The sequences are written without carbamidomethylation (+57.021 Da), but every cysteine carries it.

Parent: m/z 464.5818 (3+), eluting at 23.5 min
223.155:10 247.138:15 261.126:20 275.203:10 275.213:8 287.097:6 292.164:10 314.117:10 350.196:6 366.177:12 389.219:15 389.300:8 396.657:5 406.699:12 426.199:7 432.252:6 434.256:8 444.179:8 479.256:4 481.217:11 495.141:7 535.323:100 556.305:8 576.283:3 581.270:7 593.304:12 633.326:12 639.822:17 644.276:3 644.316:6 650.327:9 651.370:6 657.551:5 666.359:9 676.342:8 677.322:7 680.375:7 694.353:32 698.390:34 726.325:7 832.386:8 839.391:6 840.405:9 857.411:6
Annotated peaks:
275.203  y2 +KK
535.323  y4 +PY
698.390  y5 +Y
639.822  y10^2+
479.256  b4
593.304  b5 +N
694.353  b6 +T
857.411  b7 +Y
576.283  b5-17
676.342  b6-18
677.322  b6-17
839.391  b7-18
840.405  b7-17
223.155  a2
666.359  a6
292.164  int YK
366.177  int HLD
389.219  int PYK
ID: IHLDNTYPYKK - almost certain
Molecular formula: C65H98N16O18
Precursor error: -0.7 ppm
Bonds covered: 6 of 10
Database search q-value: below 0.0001
Protein's organism: Flavobacterium johnsoniae

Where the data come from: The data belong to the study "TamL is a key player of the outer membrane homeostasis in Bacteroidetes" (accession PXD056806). The analysed material came from Flavobacterium johnsoniae. Sample conditions: medium: CYE medium. Enzyme: trypsin. MS used: timsTOF Pro.